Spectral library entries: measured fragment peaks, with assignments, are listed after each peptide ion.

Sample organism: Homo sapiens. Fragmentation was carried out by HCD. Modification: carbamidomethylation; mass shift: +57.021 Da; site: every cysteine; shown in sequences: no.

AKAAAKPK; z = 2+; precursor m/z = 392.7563
• 108.989 (11%)
• 110.072 (1%)
• 119.017 (2%)
• 129.102 (100%) = y_1-18
• 132.978 (1%)
• 134.994 (1%)
• 147.114 (2%) = y_1
• 149.024 (43%)
• 151.000 (3%)
• 151.011 (7%)
• 155.119 (4%)
• 166.983 (3%)
• 167.033 (5%)
• 175.119 (5%)
• 182.979 (2%)
• 183.113 (4%) = b_2-17
• 193.036 (3%)
• 200.140 (25%) = b_2
• 225.007 (4%)
• 226.156 (3%) = y_2-18
• 226.998 (3%)
• 228.135 (3%)
• 241.996 (1%)
• 244.165 (9%) = y_2
• 253.167 (3%) = b_3-18
• 271.176 (5%) = b_3
• 298.955 (3%)
• 299.173 (1%)
• 316.965 (1%)
• 329.192 (6%)
• 329.667 (1%)
• 342.215 (6%) = b_4
• 348.725 (2%) = y_7-17^2
• 357.064 (1%)
• 357.238 (8%) = y_7^2
• 384.249 (1%) = precursor-17^2
• 443.302 (4%) = y_4
• 514.336 (11%) = y_5
• 567.361 (1%)
• 585.372 (48%) = y_6
P(correct): 99%

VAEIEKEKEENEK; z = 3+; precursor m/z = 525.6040
• 129.102 (16%) = y_1-18
• 130.086 (3%) = y_1-17
• 136.076 (8%)
• 143.118 (33%) = a_2
• 147.113 (6%) = y_1
• 171.113 (24%) = b_2
• 173.092 (5%) = internal AE-28
• 201.087 (9%) = internal AE
• 215.139 (8%) = internal EI-28
• 235.144 (4%)
• 240.134 (9%)
• 243.134 (4%) = internal EI
• 258.144 (6%) = y_2-18
• 276.154 (4%) = y_2
• 300.156 (6%) = b_3
• 314.170 (4%) = internal AEI
• 390.197 (7%) = y_3
• 462.896 (7%)
• 492.581 (5%) = y_12^3
• 517.260 (9%) = y_8^2
• 519.236 (6%) = y_4
• 572.777 (8%) = y_9-18^2
• 581.785 (13%) = y_9^2
• 592.323 (7%)
• 629.313 (4%) = y_10-18^2
• 630.285 (3%)
• 638.325 (32%) = y_10^2
• 648.283 (9%) = y_5
• 685.332 (3%)
• 693.841 (32%) = y_11-18^2
• 702.846 (74%) = y_11^2
• 729.358 (6%) = y_12-18^2
• 729.856 (7%) = y_12-17^2
• 738.364 (100%) = y_12^2
• 776.375 (9%) = y_6
• 887.416 (4%) = y_7-18
• 905.424 (9%) = y_7
• 1016.476 (4%) = y_8-17
• 1033.518 (9%) = y_8
• 1162.554 (7%) = y_9
P(correct): 99%

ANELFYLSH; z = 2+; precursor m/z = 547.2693
• 110.072 (9%) = immonium H
• 120.081 (18%) = immonium F
• 127.056 (3%)
• 133.086 (4%)
• 136.076 (8%) = immonium Y
• 141.066 (10%)
• 147.114 (3%)
• 156.077 (57%) = y_1
• 156.845 (3%)
• 169.061 (36%) = b_2-17
• 183.079 (4%)
• 186.088 (52%) = b_2
• 187.190 (4%)
• 225.099 (10%) = y_2-18
• 233.166 (4%)
• 243.109 (58%) = y_2
• 244.092 (8%) = internal NE
• 283.145 (4%)
• 298.104 (28%) = b_3-17
• 299.173 (5%)
• 315.131 (52%) = b_3
• 339.171 (5%)
• 356.194 (33%) = y_3
• 357.181 (5%)
• 365.183 (15%)
• 372.441 (4%)
• 383.193 (52%)
• 411.189 (22%) = b_4-17
• 418.171 (5%)
• 424.226 (6%) = internal LFY
• 441.298 (5%)
• 464.964 (6%)
• 479.024 (5%)
• 519.256 (49%) = y_4
• 530.263 (8%)
• 535.255 (5%)
• 648.317 (7%) = y_5-18
• 666.327 (100%) = y_5
• 779.411 (39%) = y_6
• 908.455 (23%) = y_7
P(correct): 99%

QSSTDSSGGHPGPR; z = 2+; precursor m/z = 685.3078
• 101.071 (5%) = a_1
• 129.102 (11%)
• 171.077 (7%)
• 175.119 (5%) = y_1
• 188.103 (6%) = a_2
• 198.088 (5%) = b_2-18
• 216.098 (12%) = b_2
• 329.192 (5%) = y_3
• 369.142 (6%)
• 426.248 (60%) = y_4
• 501.194 (8%) = b_5-18
• 511.281 (10%)
• 533.233 (15%)
• 533.734 (15%)
• 563.303 (6%) = y_5
• 577.764 (8%) = y_12^2
• 585.317 (7%)
• 588.287 (21%)
• 588.621 (23%)
• 588.953 (12%)
• 620.328 (7%) = y_6
• 621.273 (7%) = y_13^2
• 643.251 (13%)
• 655.348 (6%)
• 658.790 (8%)
• 667.301 (11%)
• 667.793 (15%)
• 676.303 (69%) = precursor-18^2
• 676.799 (100%) = precursor-17^2
• 677.291 (41%)
• 764.383 (19%) = y_8
• 851.412 (34%) = y_9
• 899.351 (8%)
• 927.348 (12%) = b_10-17
• 944.372 (6%) = b_10
• 966.438 (24%) = y_10
• 967.455 (5%)
• 1067.490 (13%) = y_11
• 1154.522 (23%) = y_12
• 1241.552 (6%) = y_13
P(correct): 99%

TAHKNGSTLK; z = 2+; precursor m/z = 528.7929
• 108.989 (26%)
• 110.072 (39%) = immonium H
• 129.102 (26%) = y_1-18
• 130.086 (15%) = y_1-17
• 132.978 (4%)
• 145.097 (12%) = a_2
• 147.113 (31%) = y_1
• 150.988 (18%)
• 173.092 (6%) = b_2
• 190.977 (5%)
• 210.025 (4%)
• 211.010 (9%)
• 224.982 (14%)
• 226.978 (6%)
• 226.998 (80%)
• 227.043 (5%)
• 260.197 (9%) = y_2
• 266.161 (10%) = internal HK
• 292.140 (7%) = b_3-18
• 310.151 (25%) = b_3
• 399.199 (4%) = b_8^2
• 433.746 (5%) = y_8-18^2
• 438.244 (4%) = b_4
• 441.744 (7%)
• 442.752 (100%) = y_8^2
• 478.270 (14%) = y_9^2
• 502.267 (4%)
• 505.298 (6%) = y_5
• 506.781 (7%)
• 519.790 (10%) = precursor-18^2
• 520.782 (6%)
• 601.331 (5%) = y_6-18
• 619.341 (29%) = y_6
• 738.385 (7%)
• 747.437 (43%) = y_7
• 779.380 (5%) = b_8-18
• 797.386 (5%) = b_8
• 884.496 (16%) = y_8
• 892.458 (5%) = b_9-18
• 910.473 (10%) = b_9
P(correct): 99%